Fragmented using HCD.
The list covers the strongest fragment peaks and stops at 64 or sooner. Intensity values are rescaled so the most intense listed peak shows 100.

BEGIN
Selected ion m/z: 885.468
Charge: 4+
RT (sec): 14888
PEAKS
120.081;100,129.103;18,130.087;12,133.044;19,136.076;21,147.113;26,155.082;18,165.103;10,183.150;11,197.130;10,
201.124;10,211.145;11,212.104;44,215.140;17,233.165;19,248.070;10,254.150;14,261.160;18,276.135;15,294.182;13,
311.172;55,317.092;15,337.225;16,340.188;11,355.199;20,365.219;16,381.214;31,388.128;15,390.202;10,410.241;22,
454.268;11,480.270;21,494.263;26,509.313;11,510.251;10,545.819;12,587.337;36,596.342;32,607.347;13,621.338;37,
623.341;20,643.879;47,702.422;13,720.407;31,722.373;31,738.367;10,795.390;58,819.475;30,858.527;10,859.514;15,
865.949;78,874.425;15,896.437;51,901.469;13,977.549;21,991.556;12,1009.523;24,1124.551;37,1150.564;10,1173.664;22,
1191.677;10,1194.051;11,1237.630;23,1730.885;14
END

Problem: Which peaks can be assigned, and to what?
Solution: 120.08 immonium F | 129.10 y(1)-18 | 130.09 y(1)-17 | 133.04 immonium C(cam) | 147.11 y(1) | 155.08 internal PG | 183.15 internal PL-28 | 197.13 internal VP | 201.12 internal VT | 211.15 internal PL | 212.10 b(2) | 215.14 internal LT | 248.07 internal C(+57.02)S | 294.18 y(2) | 311.17 b(3) | 340.19 internal PLE | 365.22 internal PGPL | 381.21 y(3) | 410.24 internal VPNV | 494.26 internal PGPLE | 509.31 internal PNVVV | 607.35 internal PGPLEL | 621.34 b(6) | 623.34 y(5) | 720.41 b(7) | 738.37 y(6) | 795.39 y(7) | 819.48 b(8) | 865.95 y(16)^2 | 896.44 y(8) | 901.47 y(17)^2 | 977.55 b(10) | 1009.52 y(9) | 1124.55 y(10) | 1173.66 b(12)-18 | 1191.68 b(12) | 1237.63 y(11) | 1730.89 y(16)

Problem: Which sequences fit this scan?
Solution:
1) PNVPNVVVTGLTLVC(+57.02)SSAPGPLELDLTGDLESFK (very high, 99%)

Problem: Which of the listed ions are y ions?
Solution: y1, y2, y3, y5, y6, y7, y8, y9, y10, y11, y16 and y17.

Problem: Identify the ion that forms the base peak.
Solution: mz=120.081; ion=immonium F; description=the immonium ion of phenylalanine

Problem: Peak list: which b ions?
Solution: b2, b3, b6, b7, b8, b10 and b12.